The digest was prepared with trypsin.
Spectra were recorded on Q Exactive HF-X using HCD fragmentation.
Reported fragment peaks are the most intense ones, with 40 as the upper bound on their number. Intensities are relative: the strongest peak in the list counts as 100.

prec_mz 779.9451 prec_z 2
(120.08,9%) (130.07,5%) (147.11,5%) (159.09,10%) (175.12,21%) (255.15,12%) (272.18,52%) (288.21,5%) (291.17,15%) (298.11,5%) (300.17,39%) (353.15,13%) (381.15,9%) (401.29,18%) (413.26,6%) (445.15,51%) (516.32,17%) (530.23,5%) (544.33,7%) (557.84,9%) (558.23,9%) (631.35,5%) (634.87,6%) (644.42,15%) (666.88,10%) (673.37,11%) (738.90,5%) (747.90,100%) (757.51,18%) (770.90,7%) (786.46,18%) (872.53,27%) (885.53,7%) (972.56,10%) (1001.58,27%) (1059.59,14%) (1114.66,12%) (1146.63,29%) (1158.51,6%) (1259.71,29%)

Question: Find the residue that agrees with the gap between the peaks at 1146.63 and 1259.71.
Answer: The match is leucine or isoleucine (L/I): gap 113.08, residue mass 113.08.

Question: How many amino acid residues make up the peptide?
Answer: Peptide length = 13 residues.

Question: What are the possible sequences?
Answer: WLLSSSVIEQLQR
Estimated confidence: firm

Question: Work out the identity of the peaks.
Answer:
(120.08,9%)[unknown] (130.07,5%)[unknown] (147.11,5%)[unknown] (159.09,10%)[imm W] (175.12,21%)[y_1] (255.15,12%)[unknown] (272.18,52%)[a_2] (288.21,5%)[unknown] (291.17,15%)[unknown] (298.11,5%)[unknown] (300.17,39%)[b_2] (353.15,13%)[unknown] (381.15,9%)[unknown] (401.29,18%)[unknown] (413.26,6%)[b_3] (445.15,51%)[unknown] (516.32,17%)[unknown] (530.23,5%)[unknown] (544.33,7%)[y_4] (557.84,9%)[unknown] (558.23,9%)[unknown] (631.35,5%)[unknown] (634.87,6%)[unknown] (644.42,15%)[unknown] (666.88,10%)[unknown] (673.37,11%)[y_5] (738.90,5%)[unknown] (747.90,100%)[unknown] (757.51,18%)[unknown] (770.90,7%)[unknown] (786.46,18%)[y_6] (872.53,27%)[unknown] (885.53,7%)[y_7] (972.56,10%)[y_8] (1001.58,27%)[unknown] (1059.59,14%)[y_9] (1114.66,12%)[unknown] (1146.63,29%)[y_10] (1158.51,6%)[unknown] (1259.71,29%)[y_11]

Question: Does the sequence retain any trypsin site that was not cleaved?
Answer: None present.

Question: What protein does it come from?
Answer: RNA pseudouridylate synthase (BTBSAS_90089, A0A1D2LPP1, Brochothrix thermosphacta), residues 26 to 38.

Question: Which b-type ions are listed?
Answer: b2 and b3.